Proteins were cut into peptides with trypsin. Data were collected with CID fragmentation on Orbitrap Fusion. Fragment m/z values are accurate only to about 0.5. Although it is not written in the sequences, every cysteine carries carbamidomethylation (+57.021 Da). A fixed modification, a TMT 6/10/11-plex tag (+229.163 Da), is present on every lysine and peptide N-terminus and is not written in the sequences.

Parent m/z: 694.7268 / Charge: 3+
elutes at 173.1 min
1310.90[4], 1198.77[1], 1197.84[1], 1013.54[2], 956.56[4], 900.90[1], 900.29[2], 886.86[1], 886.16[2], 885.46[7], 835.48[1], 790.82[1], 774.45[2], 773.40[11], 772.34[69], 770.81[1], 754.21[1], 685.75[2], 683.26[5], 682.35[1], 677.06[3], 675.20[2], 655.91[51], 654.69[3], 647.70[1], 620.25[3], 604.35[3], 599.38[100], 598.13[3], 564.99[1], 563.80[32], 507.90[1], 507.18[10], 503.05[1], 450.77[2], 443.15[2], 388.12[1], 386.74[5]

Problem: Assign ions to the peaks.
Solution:
y5 604.35
y6 +A 675.20
y7 +P 772.34
y7++ 386.74
y8 +L 885.46
y9 +A 956.56
b6++ 450.77
b7++ +L 507.18
b8++ +L 563.80
b9++ +A 599.38
b10 +L 1310.90
b10++ 655.91
y7 M+1 773.40

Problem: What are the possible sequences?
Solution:
#1 VDVVEELLALPATDVNR (prob. 99%)

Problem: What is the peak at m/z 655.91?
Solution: It is b10++ at m/z 655.91: the first 10 residues (VDVVEELLAL), charge 2+.

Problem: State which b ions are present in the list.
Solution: b6, b7, b8, b9 and b10.

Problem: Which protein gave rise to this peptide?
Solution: Uncharacterized protein (PAPYR_4154, A0ABQ8UKM5), residues 638 to 654.

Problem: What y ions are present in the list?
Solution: y5, y6, y7, y8 and y9.